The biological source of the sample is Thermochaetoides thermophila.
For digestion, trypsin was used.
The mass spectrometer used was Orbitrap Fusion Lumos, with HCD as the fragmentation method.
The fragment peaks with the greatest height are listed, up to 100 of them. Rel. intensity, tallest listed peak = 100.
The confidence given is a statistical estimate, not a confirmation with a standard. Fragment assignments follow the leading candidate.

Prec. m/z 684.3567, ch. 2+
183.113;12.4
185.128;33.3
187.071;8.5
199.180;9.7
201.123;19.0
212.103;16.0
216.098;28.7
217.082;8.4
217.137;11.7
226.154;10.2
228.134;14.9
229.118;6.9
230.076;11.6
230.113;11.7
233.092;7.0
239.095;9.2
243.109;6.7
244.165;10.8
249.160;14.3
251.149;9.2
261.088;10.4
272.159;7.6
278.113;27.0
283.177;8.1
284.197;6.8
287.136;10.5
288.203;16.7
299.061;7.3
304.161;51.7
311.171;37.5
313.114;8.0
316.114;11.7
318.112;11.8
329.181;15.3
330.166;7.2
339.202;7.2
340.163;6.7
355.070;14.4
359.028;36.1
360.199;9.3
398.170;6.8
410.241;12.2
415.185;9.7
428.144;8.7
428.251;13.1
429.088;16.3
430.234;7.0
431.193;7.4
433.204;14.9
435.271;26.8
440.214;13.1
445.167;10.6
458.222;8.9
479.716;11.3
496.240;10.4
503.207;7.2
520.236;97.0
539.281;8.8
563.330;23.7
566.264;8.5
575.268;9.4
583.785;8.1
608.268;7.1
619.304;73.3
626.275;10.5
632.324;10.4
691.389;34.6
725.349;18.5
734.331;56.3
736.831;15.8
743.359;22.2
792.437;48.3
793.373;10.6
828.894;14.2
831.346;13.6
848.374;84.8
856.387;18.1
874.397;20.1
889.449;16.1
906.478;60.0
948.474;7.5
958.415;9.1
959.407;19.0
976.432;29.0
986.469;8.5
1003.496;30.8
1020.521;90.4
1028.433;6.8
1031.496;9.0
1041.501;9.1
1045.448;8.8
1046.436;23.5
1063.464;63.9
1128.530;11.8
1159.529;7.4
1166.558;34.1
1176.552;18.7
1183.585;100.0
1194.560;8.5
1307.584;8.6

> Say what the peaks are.
* 288.203 = y2
* 435.271 = y3
* 563.330 = y4
* 691.389 = y5
* 792.437 = y6
* 906.478 = y7
* 1020.521 = y8
* 1183.585 = y9
* 185.128 = b2
* 889.449 = y7-NH3
* 1003.496 = y8-NH3
* 1166.558 = y9-NH3
* 583.785 = y9-NH3^2

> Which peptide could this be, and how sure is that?
AIYNNTQQFIR (99%)
Likely also present: VAIIALTDQSTGHNPSETAK (3+), giving b3 284.197, y6 632.324, y10 1041.501, y11 1128.530